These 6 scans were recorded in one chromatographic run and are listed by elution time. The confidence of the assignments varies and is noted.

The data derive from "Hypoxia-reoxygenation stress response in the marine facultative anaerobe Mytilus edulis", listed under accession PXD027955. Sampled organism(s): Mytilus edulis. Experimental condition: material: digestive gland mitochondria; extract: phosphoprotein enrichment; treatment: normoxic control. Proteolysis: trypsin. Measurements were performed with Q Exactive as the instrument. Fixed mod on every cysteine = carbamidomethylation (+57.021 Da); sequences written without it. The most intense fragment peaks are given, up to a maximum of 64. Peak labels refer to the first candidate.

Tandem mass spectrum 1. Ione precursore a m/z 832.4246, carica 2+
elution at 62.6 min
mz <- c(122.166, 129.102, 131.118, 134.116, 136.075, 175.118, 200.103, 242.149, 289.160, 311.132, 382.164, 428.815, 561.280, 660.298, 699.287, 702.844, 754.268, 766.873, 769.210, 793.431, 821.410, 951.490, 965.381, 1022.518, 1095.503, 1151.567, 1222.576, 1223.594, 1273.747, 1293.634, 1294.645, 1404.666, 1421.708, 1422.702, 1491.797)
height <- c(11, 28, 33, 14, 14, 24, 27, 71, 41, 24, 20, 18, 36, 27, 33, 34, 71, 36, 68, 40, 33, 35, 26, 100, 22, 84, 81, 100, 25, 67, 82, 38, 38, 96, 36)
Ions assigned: none
Proposed sequence: no peptide assigned

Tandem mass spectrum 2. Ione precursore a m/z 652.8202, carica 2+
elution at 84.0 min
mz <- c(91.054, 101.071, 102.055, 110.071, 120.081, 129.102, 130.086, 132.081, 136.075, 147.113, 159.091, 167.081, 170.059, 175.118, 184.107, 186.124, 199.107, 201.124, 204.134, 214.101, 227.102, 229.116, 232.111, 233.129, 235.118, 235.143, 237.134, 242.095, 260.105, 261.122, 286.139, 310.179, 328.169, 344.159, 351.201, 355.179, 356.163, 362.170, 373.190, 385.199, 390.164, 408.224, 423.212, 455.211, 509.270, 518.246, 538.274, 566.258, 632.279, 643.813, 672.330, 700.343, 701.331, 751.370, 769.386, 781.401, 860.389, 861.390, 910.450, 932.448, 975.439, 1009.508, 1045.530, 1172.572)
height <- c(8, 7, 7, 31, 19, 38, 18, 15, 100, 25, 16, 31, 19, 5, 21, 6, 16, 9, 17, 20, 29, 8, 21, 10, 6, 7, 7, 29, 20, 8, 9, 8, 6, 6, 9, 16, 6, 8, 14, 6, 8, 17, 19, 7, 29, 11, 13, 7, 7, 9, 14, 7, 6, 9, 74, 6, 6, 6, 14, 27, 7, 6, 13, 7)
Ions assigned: none
Proposed sequence: unidentified

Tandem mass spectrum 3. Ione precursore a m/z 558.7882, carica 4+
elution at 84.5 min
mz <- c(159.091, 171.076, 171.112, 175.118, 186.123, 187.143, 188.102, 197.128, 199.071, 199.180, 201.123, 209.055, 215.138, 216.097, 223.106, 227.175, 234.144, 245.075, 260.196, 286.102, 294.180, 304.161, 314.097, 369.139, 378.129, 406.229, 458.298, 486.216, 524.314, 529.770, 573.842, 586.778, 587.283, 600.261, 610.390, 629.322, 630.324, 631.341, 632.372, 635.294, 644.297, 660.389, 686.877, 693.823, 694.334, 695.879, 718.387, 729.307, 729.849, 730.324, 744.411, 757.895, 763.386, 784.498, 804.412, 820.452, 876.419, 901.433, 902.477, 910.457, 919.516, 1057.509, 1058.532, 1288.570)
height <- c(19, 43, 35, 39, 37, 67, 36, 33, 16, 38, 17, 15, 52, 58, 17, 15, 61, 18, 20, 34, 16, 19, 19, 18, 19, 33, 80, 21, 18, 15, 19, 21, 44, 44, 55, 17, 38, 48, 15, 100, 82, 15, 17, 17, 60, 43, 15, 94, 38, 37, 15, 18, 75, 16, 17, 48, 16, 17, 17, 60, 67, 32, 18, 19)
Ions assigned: none
Proposed sequence: unidentified

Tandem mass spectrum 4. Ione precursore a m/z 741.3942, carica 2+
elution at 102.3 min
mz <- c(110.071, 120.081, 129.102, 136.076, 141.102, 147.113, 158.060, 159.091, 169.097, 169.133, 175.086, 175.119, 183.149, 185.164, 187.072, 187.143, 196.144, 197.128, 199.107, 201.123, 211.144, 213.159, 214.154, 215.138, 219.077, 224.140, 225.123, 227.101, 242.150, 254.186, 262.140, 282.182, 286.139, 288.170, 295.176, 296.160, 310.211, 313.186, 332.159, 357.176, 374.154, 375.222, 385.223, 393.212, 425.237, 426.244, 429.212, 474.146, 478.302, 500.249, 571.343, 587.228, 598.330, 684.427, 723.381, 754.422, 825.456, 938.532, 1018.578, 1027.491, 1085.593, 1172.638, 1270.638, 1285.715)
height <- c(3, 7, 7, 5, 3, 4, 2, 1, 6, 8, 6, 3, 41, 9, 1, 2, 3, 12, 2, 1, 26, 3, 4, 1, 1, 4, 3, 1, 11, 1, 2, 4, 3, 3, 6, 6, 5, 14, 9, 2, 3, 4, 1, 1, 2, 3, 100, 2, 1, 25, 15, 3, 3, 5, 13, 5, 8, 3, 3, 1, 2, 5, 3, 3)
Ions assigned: none
Proposed sequence: no reliable match

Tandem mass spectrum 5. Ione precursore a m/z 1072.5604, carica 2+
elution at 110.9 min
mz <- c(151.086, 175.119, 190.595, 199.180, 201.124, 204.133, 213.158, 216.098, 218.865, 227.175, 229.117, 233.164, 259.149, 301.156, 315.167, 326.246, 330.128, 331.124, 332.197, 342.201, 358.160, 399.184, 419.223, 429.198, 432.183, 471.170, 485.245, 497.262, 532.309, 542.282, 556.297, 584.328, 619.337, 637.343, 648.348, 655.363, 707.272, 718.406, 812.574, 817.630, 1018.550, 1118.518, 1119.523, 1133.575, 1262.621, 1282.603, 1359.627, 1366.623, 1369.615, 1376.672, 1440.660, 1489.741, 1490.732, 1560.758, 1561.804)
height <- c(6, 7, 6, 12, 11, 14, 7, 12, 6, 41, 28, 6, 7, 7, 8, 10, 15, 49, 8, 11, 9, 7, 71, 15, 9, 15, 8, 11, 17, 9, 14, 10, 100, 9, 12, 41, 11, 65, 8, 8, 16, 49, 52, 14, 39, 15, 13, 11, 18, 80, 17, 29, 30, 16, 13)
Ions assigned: none
Proposed sequence: unidentified

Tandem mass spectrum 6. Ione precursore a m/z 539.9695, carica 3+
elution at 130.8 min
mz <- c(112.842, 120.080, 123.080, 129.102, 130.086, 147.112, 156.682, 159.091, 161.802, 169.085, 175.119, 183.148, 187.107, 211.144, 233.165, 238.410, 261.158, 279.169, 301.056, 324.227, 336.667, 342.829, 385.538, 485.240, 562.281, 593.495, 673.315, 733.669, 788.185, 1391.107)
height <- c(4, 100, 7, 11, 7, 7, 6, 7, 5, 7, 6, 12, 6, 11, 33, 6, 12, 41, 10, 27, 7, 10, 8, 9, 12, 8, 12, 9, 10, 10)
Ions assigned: none
Proposed sequence: none found